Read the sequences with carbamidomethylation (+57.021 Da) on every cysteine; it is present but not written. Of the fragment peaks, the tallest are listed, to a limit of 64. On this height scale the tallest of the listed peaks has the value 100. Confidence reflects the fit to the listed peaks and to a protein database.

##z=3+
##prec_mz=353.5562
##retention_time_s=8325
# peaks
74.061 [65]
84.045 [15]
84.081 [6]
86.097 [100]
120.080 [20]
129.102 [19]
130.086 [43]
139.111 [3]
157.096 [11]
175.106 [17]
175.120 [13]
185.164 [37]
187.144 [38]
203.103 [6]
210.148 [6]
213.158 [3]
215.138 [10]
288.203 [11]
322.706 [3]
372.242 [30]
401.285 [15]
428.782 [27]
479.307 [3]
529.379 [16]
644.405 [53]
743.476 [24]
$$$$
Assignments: imm L/I (86.097), a(1) (74.061), y(5) (644.405), internal TL-CO (187.144), internal LV-CO (185.164), y(6)++ (372.242), y(7)++ (428.782), y(6) (743.476), a(2) (175.106), y(4) (529.379), y(3) (401.285), y(1) (175.120), y(2) (288.203), internal TL (215.138), imm K-NH3 (84.081), b(2) (203.103), y(5)++ (322.706), y(8)++ (479.307), internal LV (213.158)
Putative peptide: TTLVDKLLR - very high
Modifications: none; Chemical formula: C47H87N13O14; Calculated mass: 1057.6495 Da; Matched intensity: 80%; Backbone bonds with an ion: 8 of 8; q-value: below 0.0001; Source protein: Large ribosomal subunit assembly factor BipA (typA, Q88CY5); Measured neutral mass: 1057.647 Da

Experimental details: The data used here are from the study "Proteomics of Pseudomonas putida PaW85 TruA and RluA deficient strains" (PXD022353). Taxon: Pseudomonas putida KT2440. The sample: strain: PaW85 (KT2440 isogenic); material: whole cells; genotype: rluA deletion; medium: M9 glucose + casamino acids; time: mid-log phase. For digestion, trypsin was used. The spectra were recorded on LTQ Orbitrap XL.